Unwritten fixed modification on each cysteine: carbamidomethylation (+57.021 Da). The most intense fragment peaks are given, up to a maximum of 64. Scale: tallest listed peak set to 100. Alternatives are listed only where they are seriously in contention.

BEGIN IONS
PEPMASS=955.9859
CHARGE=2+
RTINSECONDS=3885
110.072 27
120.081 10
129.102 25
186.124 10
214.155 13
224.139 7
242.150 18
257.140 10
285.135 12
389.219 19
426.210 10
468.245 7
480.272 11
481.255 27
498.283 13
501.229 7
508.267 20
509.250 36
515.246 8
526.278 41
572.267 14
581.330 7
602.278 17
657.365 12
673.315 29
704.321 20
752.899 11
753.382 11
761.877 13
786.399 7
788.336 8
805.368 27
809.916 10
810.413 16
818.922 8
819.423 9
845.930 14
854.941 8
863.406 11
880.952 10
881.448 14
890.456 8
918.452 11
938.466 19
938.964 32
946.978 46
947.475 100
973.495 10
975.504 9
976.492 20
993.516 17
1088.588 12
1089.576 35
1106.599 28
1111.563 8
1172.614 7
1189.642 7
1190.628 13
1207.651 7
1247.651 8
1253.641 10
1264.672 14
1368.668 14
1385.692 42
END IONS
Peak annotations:
704.32,y7
805.37,y8
918.45,y9
1385.69,y13
761.88,y14++
242.15,b2
389.22,b3
526.28,b4
993.52,b8
1106.60,b9
1207.65,b10
1264.67,b11
818.92,b14++
788.34,y8-NH3
1368.67,y13-NH3
224.14,b2-H2O
508.27,b4-H2O
509.25,b4-NH3
863.41,b7-NH3
975.50,b8-H2O
976.49,b8-NH3
1088.59,b9-H2O
1089.58,b9-NH3
1189.64,b10-H2O
1190.63,b10-NH3
1247.65,b11-NH3
752.90,b13-NH3++
809.92,b14-H2O++
810.41,b14-NH3++
845.93,b15-NH3++
880.95,b16-H2O++
881.45,b16-NH3++
214.16,a2
498.28,a4
946.98,parent-H2O++
947.48,parent-NH3++
186.12,GK internal
257.14,FH-CO internal
285.14,FH internal
468.25,PEQL internal
581.33,PEQLI internal
110.07,immonium H
120.08,immonium F
819.42,b14++ isotope
Candidate: QIFHPEQLITGKEDAAN (prob. 50%) / QLFHPEQLITGKEDAAN (prob. 50%)

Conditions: The sample is from Homo sapiens. Fragmented by HCD.